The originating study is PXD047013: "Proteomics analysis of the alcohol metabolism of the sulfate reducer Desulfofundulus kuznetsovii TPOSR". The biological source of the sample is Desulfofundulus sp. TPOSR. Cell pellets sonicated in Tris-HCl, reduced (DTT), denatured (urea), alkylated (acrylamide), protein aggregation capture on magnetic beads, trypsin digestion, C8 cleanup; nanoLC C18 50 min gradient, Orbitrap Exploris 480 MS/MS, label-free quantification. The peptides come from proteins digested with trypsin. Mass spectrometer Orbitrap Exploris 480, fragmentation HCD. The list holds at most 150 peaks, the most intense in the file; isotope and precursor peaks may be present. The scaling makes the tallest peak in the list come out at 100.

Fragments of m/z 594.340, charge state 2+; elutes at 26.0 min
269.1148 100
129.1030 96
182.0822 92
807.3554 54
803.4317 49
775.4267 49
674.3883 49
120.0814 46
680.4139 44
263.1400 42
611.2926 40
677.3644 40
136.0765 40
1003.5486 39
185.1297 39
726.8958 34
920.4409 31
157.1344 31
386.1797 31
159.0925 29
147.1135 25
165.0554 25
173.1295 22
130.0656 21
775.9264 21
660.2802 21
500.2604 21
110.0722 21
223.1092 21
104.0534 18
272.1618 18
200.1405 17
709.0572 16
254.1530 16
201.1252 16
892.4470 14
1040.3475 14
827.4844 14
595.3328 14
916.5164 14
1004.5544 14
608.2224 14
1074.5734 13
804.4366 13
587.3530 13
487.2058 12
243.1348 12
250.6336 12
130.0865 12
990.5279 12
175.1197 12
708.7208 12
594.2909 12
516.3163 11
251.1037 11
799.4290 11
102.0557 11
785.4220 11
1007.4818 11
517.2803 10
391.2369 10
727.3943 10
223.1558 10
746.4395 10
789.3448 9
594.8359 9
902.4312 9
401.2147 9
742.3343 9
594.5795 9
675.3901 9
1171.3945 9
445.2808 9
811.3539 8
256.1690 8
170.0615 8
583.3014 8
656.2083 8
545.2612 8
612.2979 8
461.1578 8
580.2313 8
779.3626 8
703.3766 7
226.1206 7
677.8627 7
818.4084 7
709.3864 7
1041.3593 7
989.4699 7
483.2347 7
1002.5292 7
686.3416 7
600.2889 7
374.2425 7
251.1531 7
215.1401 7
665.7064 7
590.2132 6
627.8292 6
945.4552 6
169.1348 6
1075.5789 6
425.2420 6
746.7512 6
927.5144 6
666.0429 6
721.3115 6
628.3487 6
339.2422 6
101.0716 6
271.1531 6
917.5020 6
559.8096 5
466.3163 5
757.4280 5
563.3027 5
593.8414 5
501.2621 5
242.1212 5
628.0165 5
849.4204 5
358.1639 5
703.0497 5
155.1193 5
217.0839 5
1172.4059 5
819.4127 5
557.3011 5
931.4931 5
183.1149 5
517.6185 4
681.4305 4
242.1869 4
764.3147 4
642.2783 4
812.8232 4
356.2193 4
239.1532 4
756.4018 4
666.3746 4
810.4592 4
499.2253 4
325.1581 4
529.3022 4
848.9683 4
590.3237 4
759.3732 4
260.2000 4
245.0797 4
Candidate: LASLESAAANLK (confident, 99%)
PTMs: none | Backbone bonds with an ion: 10 of 11 | Measured neutral mass: 1186.665 Da | Specificity: one end was not made by the enzyme | Stretches of unproven order: L1-A2
Identified fragments: 102.0557 = Imm-E | 129.1030 = y1-H2O | 130.0865 = y1-NH3 | 147.1135 = y1 | 157.1344 = a2 | 185.1297 = b2 | 242.1869 = y2-H2O | 254.1530 = b3-H2O | 260.2000 = y2 | 272.1618 = b3 | 374.2425 = y3 | 445.2808 = y4 | 516.3163 = y5 | 587.3530 = y6 | 674.3883 = y7 | 675.3901 = y7 M+1 | 785.4220 = y8-H2O | 803.4317 = y8 | 804.4366 = y8 M+1 | 916.5164 = y9 | 1003.5486 = y10 | 1004.5544 = y10 M+1